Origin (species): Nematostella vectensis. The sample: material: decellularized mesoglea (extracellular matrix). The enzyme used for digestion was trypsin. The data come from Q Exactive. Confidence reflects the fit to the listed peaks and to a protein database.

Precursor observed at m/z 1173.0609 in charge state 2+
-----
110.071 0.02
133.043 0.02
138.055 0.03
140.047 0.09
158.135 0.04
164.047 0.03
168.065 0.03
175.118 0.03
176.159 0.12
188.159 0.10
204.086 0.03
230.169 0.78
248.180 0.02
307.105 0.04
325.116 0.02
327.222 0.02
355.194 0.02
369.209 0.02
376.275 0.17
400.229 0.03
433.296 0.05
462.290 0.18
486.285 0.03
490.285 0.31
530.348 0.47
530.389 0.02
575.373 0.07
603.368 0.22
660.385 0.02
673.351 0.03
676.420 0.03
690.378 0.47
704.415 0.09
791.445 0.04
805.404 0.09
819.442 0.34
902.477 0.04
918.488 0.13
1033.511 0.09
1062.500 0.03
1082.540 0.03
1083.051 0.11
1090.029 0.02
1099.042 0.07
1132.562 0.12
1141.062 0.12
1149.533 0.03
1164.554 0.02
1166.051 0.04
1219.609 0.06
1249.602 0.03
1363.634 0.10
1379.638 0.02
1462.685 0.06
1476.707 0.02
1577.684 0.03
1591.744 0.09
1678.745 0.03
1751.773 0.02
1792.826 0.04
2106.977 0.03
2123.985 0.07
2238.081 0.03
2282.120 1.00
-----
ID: (+229.16)-PYLTDM(+15.99)C(+57.02)SVDLDC(+57.02)PGK(+229.16) - 99%
Formula: C94[13C]8H163N21[15N]2O33S3
Intensity explained: 64%
Bond coverage: 14 of 15
Organism: Nematostella vectensis
Precursor neutral mass: 2344.107 Da
Marked peaks:
133.043 C(cam) immonium
230.169 tag ion
327.222 b1
376.275 y1
433.296 y2
462.290 a2
490.285 b2
530.348 y3
575.373 a3
603.368 b3
673.351 y4-NH3
676.420 a4
690.378 y4
704.415 b4
791.445 a5
805.404 y5
819.442 b5
902.477 b6-CH4SO
918.488 y6
1033.511 y7
1141.062 prec-CH4SO++
1149.533 b8-CH4SO
1164.554 prec-NH3++
1219.609 y9
1363.634 b10-CH4SO
1379.638 y10
1462.685 y11-CH4SO
1591.744 b12-CH4SO
1678.745 y13-CH4SO
1751.773 b13-CH4SO